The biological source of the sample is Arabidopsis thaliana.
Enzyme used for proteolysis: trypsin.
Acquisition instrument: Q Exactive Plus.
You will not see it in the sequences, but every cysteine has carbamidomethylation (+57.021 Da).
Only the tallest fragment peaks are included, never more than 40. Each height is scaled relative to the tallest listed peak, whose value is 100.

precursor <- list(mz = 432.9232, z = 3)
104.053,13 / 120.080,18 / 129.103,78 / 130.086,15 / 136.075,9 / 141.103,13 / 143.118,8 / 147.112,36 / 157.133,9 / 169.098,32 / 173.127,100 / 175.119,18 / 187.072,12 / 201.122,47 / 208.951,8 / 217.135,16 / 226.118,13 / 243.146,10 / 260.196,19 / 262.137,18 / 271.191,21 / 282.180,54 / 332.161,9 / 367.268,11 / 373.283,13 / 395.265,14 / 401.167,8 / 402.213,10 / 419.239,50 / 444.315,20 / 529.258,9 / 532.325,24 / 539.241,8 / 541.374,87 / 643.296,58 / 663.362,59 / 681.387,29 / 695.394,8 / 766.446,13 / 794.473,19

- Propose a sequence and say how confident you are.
  1) NKDGIDIPALLK - 0.99

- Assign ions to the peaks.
  129.10 y1-H2O | 130.09 y1-NH3 | 147.11 y1 | 226.12 b2-NH3 | 243.15 b2 | 260.20 y2 | 271.19 y5^2+ | 282.18 IPA internal | 373.28 y3 | 395.27 IPAL internal | 401.17 DGID internal | 444.32 y4 | 541.37 y5 | 643.30 b6